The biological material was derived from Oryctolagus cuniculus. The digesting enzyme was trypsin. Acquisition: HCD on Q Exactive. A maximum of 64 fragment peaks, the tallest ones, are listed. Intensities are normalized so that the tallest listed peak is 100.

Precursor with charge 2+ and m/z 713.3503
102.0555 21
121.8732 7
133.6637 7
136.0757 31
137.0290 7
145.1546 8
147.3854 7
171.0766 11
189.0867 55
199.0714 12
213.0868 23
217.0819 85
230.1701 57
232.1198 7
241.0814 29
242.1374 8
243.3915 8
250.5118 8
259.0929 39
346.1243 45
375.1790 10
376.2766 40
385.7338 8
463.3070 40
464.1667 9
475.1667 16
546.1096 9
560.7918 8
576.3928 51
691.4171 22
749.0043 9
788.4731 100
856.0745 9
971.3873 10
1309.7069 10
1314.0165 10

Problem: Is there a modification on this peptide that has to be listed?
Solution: Yes, it has a TMT 6/10/11-plex tag on K10.

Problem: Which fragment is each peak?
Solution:
y1 +K(+229.16): 376.28
y2 +S: 463.31
y3 +L: 576.39
y4 +D: 691.42
y5 +P: 788.47
b2 +SE: 217.08
b3 +E: 346.12
b4 +E: 475.17
y5-H2O^2+: 385.73
b2-H2O: 199.07
a2: 189.09
internal PD: 213.09
internal EE-H2O: 241.08
internal EE: 259.09
Imm-E: 102.06
Imm-Y: 136.08
intact tag: 230.17

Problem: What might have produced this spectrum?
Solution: SEEEYPDLSK(+229.16)
P(correct): 0.99

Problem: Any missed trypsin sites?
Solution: None present.

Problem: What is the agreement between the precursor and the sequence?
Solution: The mass error is -0.9 ppm, as the calculated m/z is 713.3510.

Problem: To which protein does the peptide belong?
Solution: Creatine kinase M-type (CKM, P00563), residues 16 to 25.

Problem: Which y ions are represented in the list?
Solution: y1, y2, y3, y4 and y5.